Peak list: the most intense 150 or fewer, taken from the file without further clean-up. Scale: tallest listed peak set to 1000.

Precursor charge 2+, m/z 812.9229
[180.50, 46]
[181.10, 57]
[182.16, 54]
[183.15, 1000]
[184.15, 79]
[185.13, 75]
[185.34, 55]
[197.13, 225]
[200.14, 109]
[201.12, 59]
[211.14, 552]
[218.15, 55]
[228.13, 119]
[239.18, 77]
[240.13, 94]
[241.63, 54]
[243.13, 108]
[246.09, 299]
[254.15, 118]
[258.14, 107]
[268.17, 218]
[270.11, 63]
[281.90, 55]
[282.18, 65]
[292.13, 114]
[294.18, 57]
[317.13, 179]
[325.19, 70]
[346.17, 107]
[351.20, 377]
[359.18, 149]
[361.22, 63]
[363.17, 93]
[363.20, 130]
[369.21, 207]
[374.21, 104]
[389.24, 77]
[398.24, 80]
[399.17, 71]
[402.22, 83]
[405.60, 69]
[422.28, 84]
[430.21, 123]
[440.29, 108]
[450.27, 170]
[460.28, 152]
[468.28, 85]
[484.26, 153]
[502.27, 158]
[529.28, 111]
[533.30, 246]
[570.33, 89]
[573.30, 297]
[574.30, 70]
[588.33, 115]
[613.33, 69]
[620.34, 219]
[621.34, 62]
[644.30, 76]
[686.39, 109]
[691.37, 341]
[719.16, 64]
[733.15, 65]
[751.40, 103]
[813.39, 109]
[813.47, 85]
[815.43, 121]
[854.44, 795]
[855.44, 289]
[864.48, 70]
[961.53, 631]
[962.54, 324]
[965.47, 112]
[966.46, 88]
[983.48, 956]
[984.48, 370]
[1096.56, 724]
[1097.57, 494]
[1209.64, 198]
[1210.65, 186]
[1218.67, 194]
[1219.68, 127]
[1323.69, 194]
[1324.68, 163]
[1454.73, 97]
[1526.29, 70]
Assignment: VAMNLLEYASGISTR
Confidence in the match: very strong, 99%
Formula: C70H117N19O23S | Calculated mass: 1623.8290 Da | Mass error: +1.4 ppm | Share of listed intensity explained: 43% | Protein: Putative pyrophosphorylase ModD (modD, Q8KF78) | Position in protein: 96-110 | Species: Chlorobaculum tepidum | Observed mass: 1623.831 Da | Stretches of unproven order: V1-A2, G11-I12, S13-R15
Ions assigned: 240.13 is internal-SGI-H2O, 258.14 is internal-SGI, 317.13 is internal-AMN, 346.17 is y(3)-NH3, 359.18 is internal-MNL, 363.20 is y(3), 399.17 is b(4)-NH3, 430.21 is internal-AMNL, 529.28 is b(5), 533.30 is y(5), 620.34 is y(6), 621.34 is y(6)+i, 691.37 is y(7), 854.44 is y(8), 855.44 is y(8)+i, 965.47 is y(9)-H2O, 966.46 is y(9)-NH3, 983.48 is y(9), 984.48 is y(9)+i, 1096.56 is y(10), 1097.57 is y(10)+i, 1209.64 is y(11), 1210.65 is y(11)+i, 1323.69 is y(12), 1324.68 is y(12)+i, 1454.73 is y(13)

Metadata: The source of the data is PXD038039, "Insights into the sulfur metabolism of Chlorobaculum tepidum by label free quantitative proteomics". Sample origin: Chlorobaculum tepidum TLS. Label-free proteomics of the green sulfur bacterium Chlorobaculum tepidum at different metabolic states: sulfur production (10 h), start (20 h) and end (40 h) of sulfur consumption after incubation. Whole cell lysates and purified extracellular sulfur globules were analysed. The proteins underwent trypsin digestion. Note that fragmentation was by HCD.